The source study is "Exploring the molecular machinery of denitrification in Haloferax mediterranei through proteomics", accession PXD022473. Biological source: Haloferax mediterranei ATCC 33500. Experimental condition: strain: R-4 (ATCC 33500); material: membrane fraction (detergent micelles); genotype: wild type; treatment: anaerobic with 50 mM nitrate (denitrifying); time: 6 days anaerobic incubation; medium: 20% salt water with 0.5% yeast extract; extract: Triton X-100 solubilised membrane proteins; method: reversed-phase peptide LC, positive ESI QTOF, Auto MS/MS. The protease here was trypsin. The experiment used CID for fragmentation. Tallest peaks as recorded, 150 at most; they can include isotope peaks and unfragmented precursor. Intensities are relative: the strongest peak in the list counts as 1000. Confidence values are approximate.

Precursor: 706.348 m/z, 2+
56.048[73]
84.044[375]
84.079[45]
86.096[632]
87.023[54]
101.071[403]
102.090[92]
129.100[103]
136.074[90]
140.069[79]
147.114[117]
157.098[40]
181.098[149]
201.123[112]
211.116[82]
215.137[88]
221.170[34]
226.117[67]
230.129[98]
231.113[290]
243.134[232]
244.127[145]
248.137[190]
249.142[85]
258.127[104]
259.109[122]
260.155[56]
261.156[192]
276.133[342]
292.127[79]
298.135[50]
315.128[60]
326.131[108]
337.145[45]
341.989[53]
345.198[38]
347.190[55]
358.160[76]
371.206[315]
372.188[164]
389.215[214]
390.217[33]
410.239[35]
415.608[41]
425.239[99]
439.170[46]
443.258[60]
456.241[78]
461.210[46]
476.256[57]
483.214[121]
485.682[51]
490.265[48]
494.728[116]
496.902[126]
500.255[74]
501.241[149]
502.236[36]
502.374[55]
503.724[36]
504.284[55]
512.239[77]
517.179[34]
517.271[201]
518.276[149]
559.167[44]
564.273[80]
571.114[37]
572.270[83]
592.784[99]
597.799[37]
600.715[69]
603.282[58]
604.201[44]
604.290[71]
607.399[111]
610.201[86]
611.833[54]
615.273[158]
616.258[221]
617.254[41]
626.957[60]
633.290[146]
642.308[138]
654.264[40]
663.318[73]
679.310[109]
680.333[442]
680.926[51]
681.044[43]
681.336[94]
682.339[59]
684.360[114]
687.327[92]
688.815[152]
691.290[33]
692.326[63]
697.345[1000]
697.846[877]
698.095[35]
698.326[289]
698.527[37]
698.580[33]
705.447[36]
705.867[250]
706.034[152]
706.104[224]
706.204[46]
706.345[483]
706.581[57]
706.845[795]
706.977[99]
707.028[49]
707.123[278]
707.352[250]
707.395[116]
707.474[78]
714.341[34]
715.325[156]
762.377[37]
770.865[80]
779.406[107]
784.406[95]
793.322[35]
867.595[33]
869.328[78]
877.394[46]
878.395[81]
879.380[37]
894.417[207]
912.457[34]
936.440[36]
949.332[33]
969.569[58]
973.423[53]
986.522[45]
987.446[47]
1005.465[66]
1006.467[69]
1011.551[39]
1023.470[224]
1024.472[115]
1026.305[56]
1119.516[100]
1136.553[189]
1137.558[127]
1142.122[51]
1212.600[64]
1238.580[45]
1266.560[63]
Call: QFLEDVYQQNK
Estimated probability: 99%
Alternatives: none
Mods: none; Chemical formula: C63H94N16O21; Intensity explained: 58%; Cleavages seen: 10 of 10; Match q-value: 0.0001; Protein: Poly(3-hydroxyalkanoate) polymerase subunit PhaC (phaC, I3R9Z4); Position in protein: 265-275; Protein's organism: Haloferax mediterranei; Measured neutral mass: 1410.681 Da
Fragment assignments:
| m/z | ion |
|---|---|
| 697.345 | p-H2O++ |
| 697.846 | p-H2O++ 13C |
| 706.845 | p++ 13C |
| 86.096 | Imm-L/I |
| 706.345 | p++ |
| 680.333 | y5 |
| 101.071 | a1 |
| 84.044 | Imm-E-H2O |
| 276.133 | b2 |
| 371.206 | b3-H2O |
| 243.134 | internal-LE |
| 1023.470 | b8 |
| 616.258 | b5-NH3 |
| 389.215 | b3 |
| 894.417 | y7 |
| 517.271 | y4 |
| 261.156 | y2 |
| 248.137 | a2 |
| 1136.553 | y9 |
| 372.188 | b3-NH3 |
| 615.273 | b5-H2O |
| 715.325 | b6-NH3 |
| 501.241 | b4-NH3 |
| 633.290 | b5 |
| 244.127 | y2-NH3 |
| 642.308 | y10++ |
| 1137.558 | y9 13C |
| 259.109 | b2-NH3 |
| 147.114 | y1 |
| 1024.472 | b8 13C |
| 779.406 | y6 |
| 258.127 | b2-H2O |
| 129.100 | y1-H2O |
| 1119.516 | y9-NH3 |
| 681.336 | y5 13C |
| 136.074 | Imm-Y |
| 215.137 | internal-LE-CO |
| 878.395 | b7-NH3 |
| 292.127 | internal-YQ |
| 512.239 | y8++ |
| 358.160 | internal-LED |
| 500.255 | b4-H2O |
| 663.318 | y5-NH3 |
| 1006.467 | b8-H2O 13C |
| 1005.465 | b8-H2O |
| 682.339 | y5 13C2 |
| 877.394 | b7-H2O |
| 84.079 | Imm-K-NH3 |
| 762.377 | y6-NH3 |
| 503.724 | y8-NH3++ |
| 714.341 | b6-H2O |
| 390.217 | b3 13C |